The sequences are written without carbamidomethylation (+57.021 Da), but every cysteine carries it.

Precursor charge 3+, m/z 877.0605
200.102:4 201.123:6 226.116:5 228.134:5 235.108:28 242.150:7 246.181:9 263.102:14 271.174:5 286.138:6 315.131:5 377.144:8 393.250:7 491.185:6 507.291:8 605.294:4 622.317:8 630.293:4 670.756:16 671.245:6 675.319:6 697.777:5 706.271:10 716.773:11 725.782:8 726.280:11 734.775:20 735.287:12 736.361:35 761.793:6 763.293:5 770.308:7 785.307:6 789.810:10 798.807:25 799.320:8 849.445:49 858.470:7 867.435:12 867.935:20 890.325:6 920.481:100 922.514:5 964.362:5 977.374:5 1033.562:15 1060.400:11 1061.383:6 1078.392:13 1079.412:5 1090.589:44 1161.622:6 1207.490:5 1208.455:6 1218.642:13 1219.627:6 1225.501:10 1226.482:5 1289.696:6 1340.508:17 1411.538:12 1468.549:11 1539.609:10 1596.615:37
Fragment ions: 200.102: internal-AGA, 228.134: internal-LN, 235.108: a2, 242.150: internal-AGI, 246.181: y2, 263.102: b2, 315.131: internal-DAGA, 377.144: b3, 393.250: y3, 491.185: internal-NDNF, 507.291: y4, 605.294: y5-NH3, 622.317: y5, 670.756: b12^2+, 706.271: b13^2+, 725.782: b14-H2O^2+, 726.280: b14-H2O^2+ isotope, 734.775: b14^2+, 736.361: y6, 761.793: b15-NH3^2+, 770.308: b15^2+, 789.810: b16-H2O^2+, 798.807: b16^2+, 849.445: y7, 890.325: b8, 920.481: y8, 1033.562: y9, 1060.400: b10-H2O, 1061.383: b10-NH3, 1078.392: b10, 1090.589: y10, 1161.622: y11, 1208.455: b11-NH3, 1218.642: y12, 1289.696: y13, 1340.508: b12, 1411.538: b13, 1468.549: b14, 1539.609: b15, 1596.615: b16
Candidates, best first: {"DFNSDSHSSTFDAGAGIALNDNFVK": 0.99}
Elemental formula: C113H165N31O42; Calculated mass: 2628.1728 Da; Bond coverage: 16 of 24; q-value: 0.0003; Measured neutral mass: 2628.160 Da

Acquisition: The specimen is from Cricetulus griseus. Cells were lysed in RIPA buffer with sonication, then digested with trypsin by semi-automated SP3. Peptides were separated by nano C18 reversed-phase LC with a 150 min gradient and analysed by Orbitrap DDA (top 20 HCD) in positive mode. Experimental condition: strain: CHO-K1 (monoclonal antibody producing); material: cells; medium: SFM-II; treatment: temperature shift to 31 °C. The digesting enzyme was trypsin. MS2 spectra: HCD, acquired on Orbitrap Eclipse.